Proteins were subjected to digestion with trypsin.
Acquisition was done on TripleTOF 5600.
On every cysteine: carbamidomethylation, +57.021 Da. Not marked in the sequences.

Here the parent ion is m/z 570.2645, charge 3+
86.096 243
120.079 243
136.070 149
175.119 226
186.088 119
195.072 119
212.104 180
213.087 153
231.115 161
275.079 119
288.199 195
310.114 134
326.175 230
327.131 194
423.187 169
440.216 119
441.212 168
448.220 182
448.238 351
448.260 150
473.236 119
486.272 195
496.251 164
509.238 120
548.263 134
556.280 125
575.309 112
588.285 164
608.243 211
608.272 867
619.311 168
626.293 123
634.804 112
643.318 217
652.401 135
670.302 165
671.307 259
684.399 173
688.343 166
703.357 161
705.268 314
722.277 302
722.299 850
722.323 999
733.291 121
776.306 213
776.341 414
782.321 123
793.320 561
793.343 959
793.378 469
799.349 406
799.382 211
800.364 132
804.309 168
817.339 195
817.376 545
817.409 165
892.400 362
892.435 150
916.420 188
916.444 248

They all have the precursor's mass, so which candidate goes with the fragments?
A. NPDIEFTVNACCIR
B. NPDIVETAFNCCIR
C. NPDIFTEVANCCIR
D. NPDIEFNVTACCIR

(C)

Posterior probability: 99%
Peak identities: {"y1": 175.12, "y2": 288.20, "y3": 448.24, "y4": 608.27, "y5": 722.30, "y6": 793.34, "y7": 892.40, "b2": 212.10, "b3": 327.13, "b4": 440.22, "b6": 688.34, "b7": 817.38, "b8": 916.44, "y5-NH3": 705.27, "y6-NH3": 776.31, "y10-H2O²⁺": 626.29, "b4-NH3": 423.19, "b6-NH3": 671.31, "b7-H2O": 799.35, "internal-AN": 186.09, "internal-PD": 213.09, "immonium L/I": 86.10, "immonium F": 120.08}